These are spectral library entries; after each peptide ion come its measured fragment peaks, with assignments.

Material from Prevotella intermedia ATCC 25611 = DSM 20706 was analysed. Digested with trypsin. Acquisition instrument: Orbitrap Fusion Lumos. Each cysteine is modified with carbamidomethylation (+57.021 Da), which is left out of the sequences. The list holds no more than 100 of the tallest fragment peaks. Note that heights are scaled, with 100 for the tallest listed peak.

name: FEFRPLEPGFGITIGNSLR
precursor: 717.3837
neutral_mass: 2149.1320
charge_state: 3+
m_z: [120.080,129.102,130.065,136.075,143.117,147.112,155.081,159.091,171.112,175.119,183.149,187.086,187.144,191.081,211.143,215.139,233.092,249.123,254.150,258.124,258.144,272.160,274.155,276.155,277.118,286.122,288.203,292.128,302.150,304.129,322.155,350.150,359.171,415.164,421.187,442.171,444.259,472.254,489.278,492.260,503.282,529.274,537.275,546.299,555.294,580.287,596.812,610.808,616.361,616.845,639.319,643.356,659.383,663.837,729.450,738.369,742.347,746.388,746.888,760.430,764.289,766.873,790.424,797.429,806.395,815.400,864.934,866.508,873.513,891.470,901.352,919.465,930.535,937.517,995.549,1001.525,1002.526,1014.434,1073.539,1077.601,1127.518,1134.624,1158.614,1192.613,1215.635,1220.606,1231.672,1241.557,1250.640,1277.629,1344.675,1354.640,1355.644,1363.725,1390.710,1391.716,1474.756,1483.677,1532.742,1629.788]
rel: [30,5,4,20,8,5,15,7,4,8,4,5,10,23,4,7,4,7,4,8,5,6,5,6,7,6,4,4,4,13,28,44,11,10,50,3,6,4,8,5,15,6,4,70,6,6,3,6,15,5,11,8,39,4,8,5,3,3,4,100,5,9,9,4,8,94,7,9,12,8,8,65,38,9,7,4,6,7,28,6,7,7,4,8,16,10,8,3,4,39,9,4,5,4,4,4,3,4,5,5]
annotation: ["imm F",null,null,null,"internal-GI-CO",null,"internal-PG",null,"internal-GI","y1","internal-PL-CO",null,"internal-IT-CO",null,"internal-PL","internal-IT",null,"a2","internal-GIT-H2O",null,null,"internal-GIT",null,null,"b2",null,"y2",null,"internal-PGF",null,null,null,"internal-PGFG",null,null,null,null,"y4-NH3","y4",null,null,"y5-NH3","b9(2+)","y5",null,"b4",null,"b10(2+)",null,null,"b11(2+)",null,"y6",null,null,null,null,"b13(2+)","b13(2+) M+1","y7",null,null,"b6",null,null,null,null,null,"y8","a7",null,"b7","y9","y17(2+)",null,null,null,null,"b9","y10",null,"y11",null,"a10",null,"b10","y12",null,null,"b11",null,null,null,null,"b12","b12 M+1",null,null,null,null]
Conf.: 0.99

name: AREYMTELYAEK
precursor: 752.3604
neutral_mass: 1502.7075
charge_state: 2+
m_z: [97.028,102.054,110.071,120.080,127.038,129.102,130.086,136.075,141.018,145.049,147.112,159.028,163.060,173.128,178.134,178.246,183.112,199.180,201.087,201.123,211.119,227.175,228.145,229.118,231.097,235.107,240.133,248.160,258.144,260.196,271.129,276.155,298.139,310.151,310.212,316.150,317.109,328.222,347.192,361.243,375.224,379.705,383.229,401.238,411.223,423.234,430.193,432.189,441.195,448.276,488.730,489.266,493.761,497.735,499.216,502.767,508.323,510.255,517.225,523.770,536.318,553.777,576.298,623.339,630.311,639.820,651.289,689.381,734.331,743.355,745.336,776.414,853.375,872.435,873.429,874.413,881.381,891.441,951.472,966.469,969.487,986.513,987.503,994.465,1004.524,1046.537,1106.548,1126.551,1129.533,1144.561,1157.528,1177.576,1200.570,1228.564,1276.576,1278.628,1329.611,1342.607,1357.607,1375.617]
rel: [3,3,5,2,9,16,10,19,15,12,23,2,9,3,2,3,5,5,3,14,3,3,2,21,2,3,5,4,14,10,2,11,5,3,2,9,5,2,16,2,2,2,9,2,4,2,2,4,3,2,2,4,5,3,2,4,6,7,3,2,6,3,41,5,2,3,3,11,2,3,8,62,2,3,4,2,34,30,3,5,32,2,2,35,100,3,4,3,13,2,19,2,12,18,2,3,7,9,16,3]
annotation: [null,"imm E",null,null,null,"y1-H2O","y1-NH3","imm Y",null,null,"y1",null,null,null,null,null,null,null,null,null,"b2-NH3",null,"b2",null,null,null,null,null,"y2-H2O",null,null,"y2",null,null,null,null,null,null,"y3",null,null,null,null,null,null,null,null,"b7-H2O(2+)","b7(2+)",null,"b8-H2O(2+)",null,null,"b8(2+)",null,null,null,"y4",null,null,null,null,null,"y5",null,null,"b5",null,"b6-H2O","precursor-H2O(2+)",null,null,null,null,null,null,"b7",null,null,"a8",null,null,null,"b8",null,null,null,null,"a9",null,"b9",null,"a10","b10","y10",null,"a11",null,"b11",null]
Conf.: 0.99